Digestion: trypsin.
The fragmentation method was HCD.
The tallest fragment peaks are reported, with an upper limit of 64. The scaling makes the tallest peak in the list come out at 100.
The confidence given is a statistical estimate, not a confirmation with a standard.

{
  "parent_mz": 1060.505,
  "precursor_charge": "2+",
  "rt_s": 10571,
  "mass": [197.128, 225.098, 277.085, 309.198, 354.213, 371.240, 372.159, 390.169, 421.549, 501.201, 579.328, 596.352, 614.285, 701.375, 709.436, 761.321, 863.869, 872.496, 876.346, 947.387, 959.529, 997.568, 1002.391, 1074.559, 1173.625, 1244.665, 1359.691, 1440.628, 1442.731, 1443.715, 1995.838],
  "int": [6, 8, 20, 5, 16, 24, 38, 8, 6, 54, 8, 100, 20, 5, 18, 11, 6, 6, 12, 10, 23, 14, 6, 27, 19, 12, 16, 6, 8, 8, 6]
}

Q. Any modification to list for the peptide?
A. Yes. Modification entry: cyclisation to pyroglutamate on the N-terminus, oxidation on M3 and oxidation on M6.

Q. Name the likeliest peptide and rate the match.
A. (pyro)-QIM(ox)ELM(ox)DAVDSYIPQPVR
Match probability: 0.99

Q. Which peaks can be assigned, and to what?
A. 197.13 (a2) | 277.09 (internal M(ox)E) | 354.21 (y3-NH3) | 371.24 (y3) | 372.16 (b3) | 390.17 (internal IM(ox)E) | 501.20 (b4) | 579.33 (y5-NH3) | 596.35 (y5) | 614.29 (b5) | 709.44 (y6) | 761.32 (b6) | 872.50 (y7) | 876.35 (b7) | 947.39 (b8) | 959.53 (y8) | 1074.56 (y9) | 1173.63 (y10) | 1244.67 (y11) | 1359.69 (y12) | 1442.73 (y13-CH4SO)

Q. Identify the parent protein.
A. Elongation factor Tu (tuf, Q8KAH0), residues 187 to 204.

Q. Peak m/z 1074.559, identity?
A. The peak at m/z 1074.559 belongs to y9, i.e. the last 9 residues (DSYIPQPVR), charge 1+.

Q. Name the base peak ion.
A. The peak at m/z 596.352 is the ion y5, which here means the last 5 residues (PQPVR), charge 1+.

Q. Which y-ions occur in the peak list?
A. y3, y5, y6, y7, y8, y9, y10, y11 and y12.